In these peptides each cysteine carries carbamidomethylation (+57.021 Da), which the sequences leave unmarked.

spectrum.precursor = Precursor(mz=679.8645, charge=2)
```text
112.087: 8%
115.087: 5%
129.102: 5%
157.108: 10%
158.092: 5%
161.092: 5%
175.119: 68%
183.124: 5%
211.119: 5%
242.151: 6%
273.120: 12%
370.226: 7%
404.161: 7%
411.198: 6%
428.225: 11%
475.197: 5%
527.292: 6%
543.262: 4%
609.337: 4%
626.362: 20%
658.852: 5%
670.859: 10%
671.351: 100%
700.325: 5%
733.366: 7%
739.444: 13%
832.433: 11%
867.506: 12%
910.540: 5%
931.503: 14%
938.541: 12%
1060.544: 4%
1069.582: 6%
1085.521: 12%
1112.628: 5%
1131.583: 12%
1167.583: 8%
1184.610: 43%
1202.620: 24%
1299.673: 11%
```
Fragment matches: 671.351 is precursor-NH3(2+); 175.119 is y1; 1184.610 is b11; 1202.620 is y11; 626.362 is b6; 931.503 is y8; 739.444 is b7; 273.120 is y2-NH3; 938.541 is b9; 867.506 is b8; 1131.583 is y10; 428.225 is b4; 832.433 is y7; 670.859 is precursor-H2O(2+); 157.108 is y1-H2O; 112.087 is imm. R-NH3; 1167.583 is b11-NH3; 404.161 is y3-NH3; 370.226 is b7(2+); 733.366 is y6; 411.198 is b4-NH3; 527.292 is b5; 1069.582 is b10; 242.151 is internal LQ; 910.540 is a9; 475.197 is y4-NH3; 211.119 is b2-NH3; 158.092 is y1-NH3; 609.337 is b6-NH3; 1060.544 is y9
Proposed sequence: RAAEVVLQAMDR, 99%
Modifications: none
Precursor mass error: +0.6 ppm
Cleavages seen: 11 of 11
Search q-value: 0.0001
Protein's organism: Dehalobacter restrictus
Observed mass: 1357.714 Da
Residues whose order the peaks leave open: none

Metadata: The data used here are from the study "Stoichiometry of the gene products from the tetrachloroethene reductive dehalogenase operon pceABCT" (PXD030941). Species: Dehalobacter restrictus. Proteins were proteolysed with trypsin. Fragmentation: HCD; instrument: Orbitrap Exploris 480.